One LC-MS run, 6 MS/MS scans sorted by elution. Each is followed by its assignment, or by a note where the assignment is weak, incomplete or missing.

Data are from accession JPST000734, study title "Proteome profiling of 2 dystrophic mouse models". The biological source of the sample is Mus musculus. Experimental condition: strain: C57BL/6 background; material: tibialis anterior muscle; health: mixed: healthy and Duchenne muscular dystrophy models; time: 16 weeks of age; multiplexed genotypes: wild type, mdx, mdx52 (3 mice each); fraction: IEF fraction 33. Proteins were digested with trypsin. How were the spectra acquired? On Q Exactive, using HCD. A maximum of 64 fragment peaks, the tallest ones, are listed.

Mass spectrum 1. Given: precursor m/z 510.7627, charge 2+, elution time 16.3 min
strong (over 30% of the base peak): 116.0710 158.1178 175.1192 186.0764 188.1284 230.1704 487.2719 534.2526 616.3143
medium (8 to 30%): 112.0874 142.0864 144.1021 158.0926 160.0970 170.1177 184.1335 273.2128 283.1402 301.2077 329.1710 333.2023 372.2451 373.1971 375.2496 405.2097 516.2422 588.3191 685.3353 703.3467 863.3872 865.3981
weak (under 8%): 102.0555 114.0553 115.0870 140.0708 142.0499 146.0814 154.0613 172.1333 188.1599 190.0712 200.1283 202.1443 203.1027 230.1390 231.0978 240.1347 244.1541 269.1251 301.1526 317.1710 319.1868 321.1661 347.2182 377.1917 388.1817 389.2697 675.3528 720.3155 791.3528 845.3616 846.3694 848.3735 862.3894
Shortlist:
1. (tmt)-AADESE(me)R [probable, 90%]
Calculated monoisotopic mass: 1019.5086 Da; Bond coverage: 6 of 6; Stretches of unproven order: none
Assignments: 175.1192 y1, 405.2097 y3, 534.2526 y4, 720.3155 y6, 301.2077 b1, 372.2451 b2, 487.2719 b3, 616.3143 b4, 703.3467 b5, 158.0926 y1-NH3, 301.1526 y2-NH3, 388.1817 y3-NH3, 516.2422 y4-H2O, 685.3353 b5-H2O, 273.2128 a1, 588.3191 a4, 675.3528 a5, 102.0555 imm. E, 112.0874 imm. R-NH3, 230.1704 cleaved tag

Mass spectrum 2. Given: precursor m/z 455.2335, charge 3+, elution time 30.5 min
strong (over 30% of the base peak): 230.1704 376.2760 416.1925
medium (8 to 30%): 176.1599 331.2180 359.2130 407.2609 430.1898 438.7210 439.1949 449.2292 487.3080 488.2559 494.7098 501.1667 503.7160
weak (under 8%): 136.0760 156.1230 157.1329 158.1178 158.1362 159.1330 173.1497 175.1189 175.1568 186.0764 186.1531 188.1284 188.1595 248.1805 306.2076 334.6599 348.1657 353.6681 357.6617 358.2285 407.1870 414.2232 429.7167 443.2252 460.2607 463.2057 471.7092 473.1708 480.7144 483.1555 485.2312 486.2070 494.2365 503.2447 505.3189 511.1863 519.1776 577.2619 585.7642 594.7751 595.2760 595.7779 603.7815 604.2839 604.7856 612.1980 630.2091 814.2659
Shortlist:
1. (tmt)-EEAVYEK(tmt) with a calcium ion in place of two protons (+37.947 Da); the site is not settled [probable, 90%]
Assignments: 376.2760 y1, 353.6681 y3^2, 438.7210 y5^2, 503.2447 y6^2, 359.2130 b1, 488.2559 b2, 429.7167 y5-H2O^2, 494.2365 y6-H2O^2, 331.2180 a1, 460.2607 a2, 449.2292 precursor-H2O^3, 501.1667 int(AVYE(ca)), 136.0760 imm. Y, 230.1704 cleaved tag

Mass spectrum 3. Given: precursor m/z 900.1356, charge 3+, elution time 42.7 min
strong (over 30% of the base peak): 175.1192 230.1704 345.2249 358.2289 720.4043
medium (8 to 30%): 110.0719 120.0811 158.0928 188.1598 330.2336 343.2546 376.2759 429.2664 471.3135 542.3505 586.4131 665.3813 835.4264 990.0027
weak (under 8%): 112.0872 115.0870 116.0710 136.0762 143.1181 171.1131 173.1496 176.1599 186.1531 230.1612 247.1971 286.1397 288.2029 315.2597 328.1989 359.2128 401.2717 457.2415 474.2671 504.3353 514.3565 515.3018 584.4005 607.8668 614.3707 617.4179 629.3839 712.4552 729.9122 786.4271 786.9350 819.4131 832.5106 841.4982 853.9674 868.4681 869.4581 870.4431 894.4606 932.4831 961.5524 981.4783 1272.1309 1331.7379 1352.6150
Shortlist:
1. (tmt)-QAISNNK(tmt)DQGGYEDFVEGLR [secure, 99%]
Calculated monoisotopic mass: 2697.3764 Da; Bond coverage: 13 of 19; Stretches of unproven order: N5-K7, Q9-G11, Y12-E13, F15-V16
Assignments: 175.1192 y1, 288.2029 y2, 345.2249 y3, 474.2671 y4, 720.4043 y6, 835.4264 y7, 358.2289 b1, 429.2664 b2, 542.3505 b3, 629.3839 b4, 607.8668 b7^2, 665.3813 b8^2, 786.4271 b11^2, 932.4831 b13^2, 990.0027 b14^2, 158.0928 y1-NH3, 328.1989 y3-NH3, 457.2415 y4-NH3, 1352.6150 y12-NH3, 981.4783 b14-NH3^2, 330.2336 a1, 401.2717 a2, 514.3565 a3, 894.4606 precursor-NH3^3, 143.1181 int(GL-CO), 171.1131 int(GL), 286.1397 int(VEG), 112.0872 imm. R-NH3, 120.0811 imm. F, 136.0762 imm. Y, 230.1704 cleaved tag

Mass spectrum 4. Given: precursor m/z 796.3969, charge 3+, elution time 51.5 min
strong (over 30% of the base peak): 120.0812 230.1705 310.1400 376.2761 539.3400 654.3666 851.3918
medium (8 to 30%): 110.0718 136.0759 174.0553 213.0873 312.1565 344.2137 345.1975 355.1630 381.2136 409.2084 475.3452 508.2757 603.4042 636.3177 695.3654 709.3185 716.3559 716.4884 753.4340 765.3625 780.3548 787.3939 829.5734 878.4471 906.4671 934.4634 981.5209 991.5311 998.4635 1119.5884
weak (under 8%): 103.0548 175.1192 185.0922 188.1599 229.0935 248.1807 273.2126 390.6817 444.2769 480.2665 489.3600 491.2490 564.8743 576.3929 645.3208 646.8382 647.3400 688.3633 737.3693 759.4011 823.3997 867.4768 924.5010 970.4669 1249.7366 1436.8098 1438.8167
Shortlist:
1. (tmt)-NM(ox)W(diox)AAFPPDVGGNVDYK(tmt) [probable, 90%]
Calculated monoisotopic mass: 2386.1669 Da; Bond coverage: 14 of 16; Stretches of unproven order: P8-V10
Assignments: 376.2761 y1, 539.3400 y2, 654.3666 y3, 753.4340 y4, 867.4768 y5, 924.5010 y6, 981.5209 y7, 646.8382 y10^2, 695.3654 y11^2, 344.2137 b1, 491.2490 b2, 709.3185 b3, 780.3548 b4, 851.3918 b5, 998.4635 b6, 645.3208 b3-CH4SO, 716.3559 b4-CH4SO, 787.3939 b5-CH4SO, 934.4634 b6-CH4SO, 823.3997 a5, 970.4669 a6, 185.0922 int(PD-CO), 213.0873 int(PD), 229.0935 int(GGN), 310.1400 int(PPD), 312.1565 int(PDV), 409.2084 int(PPDV), 120.0812 imm. F, 136.0759 imm. Y, 230.1705 cleaved tag, 647.3400 y10^2+i

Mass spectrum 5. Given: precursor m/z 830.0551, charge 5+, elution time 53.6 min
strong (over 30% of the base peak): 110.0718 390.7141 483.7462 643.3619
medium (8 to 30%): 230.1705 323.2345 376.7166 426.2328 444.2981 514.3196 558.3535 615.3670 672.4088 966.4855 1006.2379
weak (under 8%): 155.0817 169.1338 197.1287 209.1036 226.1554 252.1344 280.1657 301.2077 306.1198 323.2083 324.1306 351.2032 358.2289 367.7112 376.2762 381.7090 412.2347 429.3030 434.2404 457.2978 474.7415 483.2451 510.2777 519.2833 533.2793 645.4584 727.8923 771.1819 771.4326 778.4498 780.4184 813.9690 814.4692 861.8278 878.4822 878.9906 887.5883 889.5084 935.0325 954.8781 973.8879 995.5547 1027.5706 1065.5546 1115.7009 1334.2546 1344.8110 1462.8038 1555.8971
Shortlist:
1. (tmt)-AGVGEHADVP(ox)GPVMVEEK(tmt)LEAPDIDLDLELRK(tmt) selected as M+1 [favoured, 65%]
2. (tmt)-AGVGEHADVPGPVM(ox)VEEK(tmt)LEAPDIDLDLELRK(tmt) selected as M+1 [outside chance, 30%]
Assignments, taking the likeliest candidate: 376.2762 y1, 645.4584 y3, 323.2345 y3^2, 887.5883 y5, 444.2981 y5^2, 1115.7009 y7, 558.3535 y7^2, 672.4088 y9^2, 1555.8971 y11, 778.4498 y11^2, 813.9690 y12^2, 878.4822 y13^2, 935.0325 y14^2, 861.8278 y18^3, 1027.5706 y23^3, 301.2077 b1, 358.2289 b2, 457.2978 b3, 514.3196 b4, 643.3619 b5, 780.4184 b6, 390.7141 b6^2, 426.2328 b7^2, 966.4855 b8, 483.7462 b8^2, 1065.5546 b9, 533.2793 b9^2, 381.7090 b6-H2O^2, 474.7415 b8-H2O^2, 429.3030 a3, 615.3670 a5, 155.0817 int(GP), 169.1338 int(PV-CO), 197.1287 int(PV), 209.1036 int(HA), 306.1198 int(GEH-H2O), 324.1306 int(GEH), 110.0718 imm. H, 230.1705 cleaved tag, 814.4692 y12^2+i, 878.9906 y13^2+i

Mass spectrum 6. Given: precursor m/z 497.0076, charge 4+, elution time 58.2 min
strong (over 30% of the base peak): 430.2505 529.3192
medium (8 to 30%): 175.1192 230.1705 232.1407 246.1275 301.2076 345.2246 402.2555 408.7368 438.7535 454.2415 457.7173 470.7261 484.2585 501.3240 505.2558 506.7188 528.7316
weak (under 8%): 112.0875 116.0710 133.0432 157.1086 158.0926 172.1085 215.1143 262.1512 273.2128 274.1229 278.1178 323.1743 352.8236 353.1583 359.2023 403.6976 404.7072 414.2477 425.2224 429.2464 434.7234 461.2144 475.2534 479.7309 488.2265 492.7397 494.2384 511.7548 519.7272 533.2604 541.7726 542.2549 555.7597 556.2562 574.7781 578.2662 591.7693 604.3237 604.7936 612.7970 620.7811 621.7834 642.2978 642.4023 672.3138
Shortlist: no peptide assigned